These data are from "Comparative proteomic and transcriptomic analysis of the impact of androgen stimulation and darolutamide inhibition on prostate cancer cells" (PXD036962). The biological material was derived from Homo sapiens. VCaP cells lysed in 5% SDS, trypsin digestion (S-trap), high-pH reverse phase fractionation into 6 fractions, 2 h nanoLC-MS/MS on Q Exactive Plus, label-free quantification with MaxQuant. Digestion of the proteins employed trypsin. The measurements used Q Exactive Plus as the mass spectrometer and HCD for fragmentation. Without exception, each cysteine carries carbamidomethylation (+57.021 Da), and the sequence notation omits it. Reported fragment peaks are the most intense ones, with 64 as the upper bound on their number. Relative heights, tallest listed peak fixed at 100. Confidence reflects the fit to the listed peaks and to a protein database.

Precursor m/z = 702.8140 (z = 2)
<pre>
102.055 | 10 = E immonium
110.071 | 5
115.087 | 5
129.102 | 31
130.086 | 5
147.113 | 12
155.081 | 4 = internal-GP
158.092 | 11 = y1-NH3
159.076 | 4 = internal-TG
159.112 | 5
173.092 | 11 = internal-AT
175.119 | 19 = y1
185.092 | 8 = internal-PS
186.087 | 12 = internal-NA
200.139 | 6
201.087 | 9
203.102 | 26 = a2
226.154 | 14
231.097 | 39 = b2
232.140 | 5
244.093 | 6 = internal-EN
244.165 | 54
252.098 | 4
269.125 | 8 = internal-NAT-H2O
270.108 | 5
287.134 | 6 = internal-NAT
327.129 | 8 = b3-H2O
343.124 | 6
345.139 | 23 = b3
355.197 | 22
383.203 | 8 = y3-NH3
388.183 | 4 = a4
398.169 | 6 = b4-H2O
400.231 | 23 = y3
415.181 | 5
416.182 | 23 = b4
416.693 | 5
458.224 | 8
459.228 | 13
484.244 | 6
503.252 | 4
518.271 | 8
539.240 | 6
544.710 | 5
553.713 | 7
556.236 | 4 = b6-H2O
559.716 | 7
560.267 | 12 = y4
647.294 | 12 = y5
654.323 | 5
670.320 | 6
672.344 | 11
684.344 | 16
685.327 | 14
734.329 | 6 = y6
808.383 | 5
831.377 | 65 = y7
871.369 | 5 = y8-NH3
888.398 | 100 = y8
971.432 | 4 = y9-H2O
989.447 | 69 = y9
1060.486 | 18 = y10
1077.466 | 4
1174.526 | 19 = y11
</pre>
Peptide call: TENATGPSSCPQR
Estimated probability: 99%
Modifications: only the fixed ones
Formula: C54H89N19O23S
Mass error: +2.5 ppm
Bonds covered: 10 of 12
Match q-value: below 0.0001
Protein match: PHD finger protein 12 (PHF12, Q96QT6)
Location: 604-616
Species: Homo sapiens
Observed mass: 1403.613 Da